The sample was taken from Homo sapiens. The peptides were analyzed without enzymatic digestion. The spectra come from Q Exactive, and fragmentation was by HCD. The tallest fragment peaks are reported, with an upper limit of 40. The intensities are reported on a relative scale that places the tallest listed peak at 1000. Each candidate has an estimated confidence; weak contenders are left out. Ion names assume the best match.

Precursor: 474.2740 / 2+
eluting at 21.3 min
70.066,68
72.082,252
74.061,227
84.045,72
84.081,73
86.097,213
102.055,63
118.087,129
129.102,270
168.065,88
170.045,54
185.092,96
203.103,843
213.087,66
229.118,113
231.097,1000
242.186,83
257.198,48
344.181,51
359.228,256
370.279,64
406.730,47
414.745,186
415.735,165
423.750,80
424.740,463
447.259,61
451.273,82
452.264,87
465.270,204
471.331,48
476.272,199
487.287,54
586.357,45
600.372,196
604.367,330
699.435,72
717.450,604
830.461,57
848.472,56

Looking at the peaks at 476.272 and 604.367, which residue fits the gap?
A gap of 128.095 fits lysine (K), residue mass 128.095.

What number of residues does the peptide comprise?
8 residues in total.

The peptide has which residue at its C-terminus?
Valine [V].

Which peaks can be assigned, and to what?
mz,ion
118.087,y1
476.272,y4
604.367,y5
717.450,y6
359.228,y6 2+
423.750,y7 2+
231.097,b2
344.181,b3
600.372,b5
830.461,b7
415.735,b7 2+
229.118,y2-H2O
586.357,y5-H2O
699.435,y6-H2O
414.745,y7-H2O 2+
213.087,b2-H2O
406.730,b7-H2O 2+
74.061,a1
203.103,a2
465.270,precursor-H2O 2+
242.186,internal IK
257.198,internal KK
370.279,internal IKK
471.331,internal IKKT
487.287,internal KKTE
72.082,V immonium
84.045,E-H2O immonium
84.081,K-NH3 immonium
86.097,L/I immonium
102.055,E immonium

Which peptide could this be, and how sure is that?
TEIKKTEV
Confidence: 0.99